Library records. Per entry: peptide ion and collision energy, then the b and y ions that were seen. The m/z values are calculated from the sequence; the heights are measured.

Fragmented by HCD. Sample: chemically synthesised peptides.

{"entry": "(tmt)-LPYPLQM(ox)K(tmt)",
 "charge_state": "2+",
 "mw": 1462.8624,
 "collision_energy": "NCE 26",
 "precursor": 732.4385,
 "peak_list": [[1121.62, 67, "y7"], [1088.60, 1, "b7"], [1024.57, 3, "y6"], [941.57, 3, "b6"], [861.51, 20, "y5"], [813.51, 3, "b5"], [764.45, 1, "y4"], [651.37, 4, "y3"], [603.37, 17, "b3"], [561.31, 25, "y7 2+"], [523.31, 4, "y2"], [512.79, 2, "y6 2+"], [440.31, 3, "b2"], [431.26, 17, "y5 2+"], [376.28, 5, "y1"], [343.25, 100, "b1"]]}

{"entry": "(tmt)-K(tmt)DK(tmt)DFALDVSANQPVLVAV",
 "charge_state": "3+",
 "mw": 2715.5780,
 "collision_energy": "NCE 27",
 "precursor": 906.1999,
 "peak_list": [[1215.20, 12, "b16 2+"], [1158.66, 25, "b15 2+"], [1060.60, 100, "b13 2+"], [997.57, 7, "y10"], [996.57, 23, "b12 2+"], [939.55, 11, "b11 2+"], [904.03, 9, "b10 2+"], [860.52, 11, "b9 2+"], [810.98, 14, "b8 2+"], [753.47, 5, "b7 2+"], [696.93, 2, "b6 2+"], [597.40, 5, "y6"], [587.87, 7, "b4 2+"], [401.28, 4, "y4"], [288.19, 4, "y3"], [189.12, 5, "y2"]]}

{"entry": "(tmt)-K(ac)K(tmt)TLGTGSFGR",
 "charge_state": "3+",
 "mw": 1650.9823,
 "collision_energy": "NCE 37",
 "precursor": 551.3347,
 "peak_list": [[895.46, 17, "y9"], [794.42, 18, "y8"], [757.53, 3, "b2"], [739.44, 53, "b10 2+"], [710.93, 22, "b9 2+"], [681.33, 55, "y7"], [637.40, 100, "b8 2+"], [626.86, 43, "y10 2+"], [624.31, 9, "y6"], [593.88, 50, "b7 2+"], [565.37, 22, "b6 2+"], [523.26, 18, "y5"], [514.85, 23, "b5 2+"], [486.34, 41, "b4 2+"], [466.24, 5, "y4"], [429.79, 33, "b3 2+"], [400.28, 31, "b1"], [379.27, 28, "b2 2+"], [379.21, 6, "y3"], [232.14, 7, "y2"], [175.12, 49, "y1"]]}

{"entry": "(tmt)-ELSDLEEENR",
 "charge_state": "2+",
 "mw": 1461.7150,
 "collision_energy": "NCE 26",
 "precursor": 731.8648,
 "peak_list": [[1288.61, 14, "b9"], [1174.57, 43, "b8"], [1104.52, 28, "y9"], [1045.53, 33, "b7"], [991.43, 20, "y8"], [916.48, 42, "b6"], [904.40, 6, "y7"], [789.37, 83, "y6"], [787.44, 22, "b5"], [674.36, 100, "b4"], [559.33, 10, "b3"], [547.25, 34, "y4"], [472.30, 20, "b2"], [418.20, 26, "y3"], [359.21, 40, "b1"], [289.16, 69, "y2"], [175.12, 24, "y1"]]}

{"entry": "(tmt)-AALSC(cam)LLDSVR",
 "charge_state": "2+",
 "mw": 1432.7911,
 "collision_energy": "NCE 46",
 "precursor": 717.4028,
 "peak_list": [[1133.60, 5, "y10"], [1073.59, 5, "b8"], [1062.56, 3, "y9"], [949.48, 7, "y8"], [845.48, 16, "b6"], [732.39, 38, "b5"], [702.41, 7, "y6"], [572.36, 25, "b4"], [485.33, 37, "b3"], [476.25, 8, "y4"], [372.24, 54, "b2"], [361.22, 88, "y3"], [301.21, 50, "b1"], [274.19, 9, "y2"], [175.12, 100, "y1"]]}

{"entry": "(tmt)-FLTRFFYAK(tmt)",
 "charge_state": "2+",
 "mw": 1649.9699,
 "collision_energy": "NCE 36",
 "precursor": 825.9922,
 "peak_list": [[1275.71, 43, "b8"], [1274.75, 26, "y8"], [1204.67, 22, "b7"], [1161.66, 17, "y7"], [1060.61, 9, "y6"], [1041.61, 13, "b6"], [904.51, 69, "y5"], [894.54, 11, "b5"], [757.44, 44, "y4"], [638.36, 10, "b8 2+"], [637.88, 10, "y8 2+"], [610.38, 48, "y3"], [602.84, 6, "b7 2+"], [591.37, 24, "b3"], [581.33, 13, "y7 2+"], [530.81, 13, "y6 2+"], [521.31, 5, "b6 2+"], [490.32, 45, "b2"], [447.31, 57, "y2"], [377.24, 67, "b1"], [376.28, 100, "y1"]]}

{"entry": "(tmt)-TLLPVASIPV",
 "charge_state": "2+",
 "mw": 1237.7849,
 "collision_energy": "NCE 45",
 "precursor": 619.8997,
 "peak_list": [[911.58, 2, "b7"], [824.54, 6, "b6"], [753.51, 13, "b5"], [654.44, 4, "b4"], [557.39, 100, "b3"], [444.30, 62, "b2"], [331.22, 22, "b1"], [215.14, 70, "y2"]]}

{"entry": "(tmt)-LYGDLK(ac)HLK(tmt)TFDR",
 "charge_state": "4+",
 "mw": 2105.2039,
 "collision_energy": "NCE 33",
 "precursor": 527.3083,
 "peak_list": [[961.56, 15, "b6"], [882.49, 4, "y12 2+"], [835.51, 1, "b10 2+"], [800.95, 2, "y11 2+"], [791.45, 9, "b5"], [772.44, 1, "y10 2+"], [714.93, 2, "y9 2+"], [678.37, 39, "b4"], [658.39, 22, "y8 2+"], [644.70, 14, "b12 3+"], [606.35, 3, "b8 2+"], [588.66, 2, "y12 3+"], [573.34, 100, "y7 2+"], [563.34, 3, "b3"], [557.34, 2, "b10 3+"], [549.81, 10, "b7 2+"], [538.26, 7, "y4"], [523.66, 7, "b9 3+"], [506.32, 4, "b2"], [504.81, 54, "y6 2+"], [481.28, 1, "b6 2+"], [476.96, 22, "y9 3+"], [448.26, 26, "y5 2+"], [439.26, 9, "y8 3+"], [437.21, 2, "y3"], [382.56, 24, "y7 3+"], [343.25, 5, "b1"], [290.15, 1, "y2"], [175.12, 15, "y1"]]}

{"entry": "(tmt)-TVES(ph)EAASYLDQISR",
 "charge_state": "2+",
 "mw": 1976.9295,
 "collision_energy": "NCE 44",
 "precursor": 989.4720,
 "peak_list": [[1123.57, 10, "y10"], [1052.54, 8, "y9"], [981.50, 9, "y8"], [618.32, 10, "y5"], [559.33, 20, "b3"], [503.29, 100, "y4"], [430.29, 26, "b2"], [375.24, 8, "y3"], [331.22, 63, "b1"], [262.15, 13, "y2"], [175.12, 51, "y1"]]}

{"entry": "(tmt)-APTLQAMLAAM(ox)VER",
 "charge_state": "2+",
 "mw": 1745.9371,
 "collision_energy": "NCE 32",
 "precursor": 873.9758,
 "peak_list": [[1446.74, 11, "y13"], [1248.64, 2, "y11"], [1197.69, 5, "b10"], [1135.56, 5, "y10"], [1126.65, 5, "b9"], [1055.61, 5, "b8"], [1007.50, 5, "y9"], [942.53, 7, "b7"], [936.46, 4, "y8"], [811.49, 8, "b6"], [805.42, 4, "y7"], [740.45, 9, "b5"], [723.88, 8, "y13 2+"], [692.34, 6, "y6"], [621.30, 2, "y5"], [612.39, 10, "b4"], [499.31, 6, "b3"], [403.23, 3, "y3"], [398.26, 3, "b2"], [304.16, 2, "y2"], [301.21, 100, "b1"], [175.12, 20, "y1"]]}

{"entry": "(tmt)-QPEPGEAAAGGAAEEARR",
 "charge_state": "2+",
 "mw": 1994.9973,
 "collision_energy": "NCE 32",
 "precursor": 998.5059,
 "peak_list": [[1638.78, 6, "y17"], [1594.75, 3, "b15"], [1465.71, 4, "b14"], [1412.69, 19, "y15"], [1129.57, 13, "y12"], [1080.55, 5, "b9"], [1058.53, 5, "y11"], [987.50, 4, "y10"], [938.48, 5, "b7"], [916.46, 4, "y9"], [911.45, 42, "b17 2+"], [867.44, 24, "b6"], [819.90, 81, "y17 2+"], [738.40, 3, "b5"], [706.85, 49, "y15 2+"], [584.32, 90, "b3"], [531.30, 19, "y4"], [455.28, 3, "b2"], [402.26, 22, "y3"], [358.23, 100, "b1"], [175.12, 89, "y1"]]}

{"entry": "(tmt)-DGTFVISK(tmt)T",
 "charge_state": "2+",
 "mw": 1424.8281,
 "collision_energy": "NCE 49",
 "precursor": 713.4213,
 "peak_list": [[949.52, 1, "b7"], [862.49, 4, "b6"], [776.51, 1, "y5"], [749.40, 21, "b5"], [677.44, 4, "y4"], [650.33, 65, "b4"], [564.36, 12, "y3"], [503.27, 100, "b3"], [477.32, 8, "y2"], [402.22, 48, "b2"], [345.20, 98, "b1"]]}